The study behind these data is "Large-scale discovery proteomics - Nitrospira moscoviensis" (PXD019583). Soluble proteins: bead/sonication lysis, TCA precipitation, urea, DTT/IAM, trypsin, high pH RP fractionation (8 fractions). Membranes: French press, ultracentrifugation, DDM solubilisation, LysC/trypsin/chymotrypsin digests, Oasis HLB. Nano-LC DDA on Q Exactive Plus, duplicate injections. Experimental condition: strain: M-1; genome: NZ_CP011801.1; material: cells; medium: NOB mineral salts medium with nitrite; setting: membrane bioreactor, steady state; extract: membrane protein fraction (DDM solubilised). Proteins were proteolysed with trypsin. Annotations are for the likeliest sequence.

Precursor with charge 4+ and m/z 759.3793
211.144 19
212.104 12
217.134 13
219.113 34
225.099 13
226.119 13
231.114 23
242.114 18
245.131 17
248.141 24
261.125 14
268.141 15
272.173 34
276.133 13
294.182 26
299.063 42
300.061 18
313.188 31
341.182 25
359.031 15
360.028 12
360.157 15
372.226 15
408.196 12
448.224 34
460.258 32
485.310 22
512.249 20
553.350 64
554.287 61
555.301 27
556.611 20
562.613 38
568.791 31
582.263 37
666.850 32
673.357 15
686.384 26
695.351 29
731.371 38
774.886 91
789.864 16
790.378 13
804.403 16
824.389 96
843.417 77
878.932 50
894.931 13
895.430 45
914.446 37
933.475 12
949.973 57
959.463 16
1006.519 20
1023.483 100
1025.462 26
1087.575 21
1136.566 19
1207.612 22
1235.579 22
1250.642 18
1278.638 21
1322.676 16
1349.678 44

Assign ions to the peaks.
y7 = 790.378; y13^2 = 666.850; y14^2 +E = 731.371; y15^2 +S = 774.886; y16^2 +H = 843.417; y16^3 = 562.613; y17^2 +A = 878.932; y18^2 +A = 914.446; y19^2 +A = 949.973; y20^2 +L = 1006.519; b2 +[Gln->pyro-Glu]-QR = 268.141; b5 +NAE = 582.263; b6 +L = 695.351; b7 +E = 824.389; b8 +A = 895.430; b8^2 = 448.224; b9 +Q = 1023.483; b9^2 = 512.249; b10 +L = 1136.566; b10^2 = 568.791; b11 +A = 1207.612; b12 +A = 1278.638; b13 +A = 1349.678; b19^2 = 959.463; int(HS) = 225.099; int(AQL) = 313.188

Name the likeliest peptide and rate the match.
* [Gln->pyro-Glu]-QRNAELEAQLAAAHSEASGLLTASGERDR - very high, 99%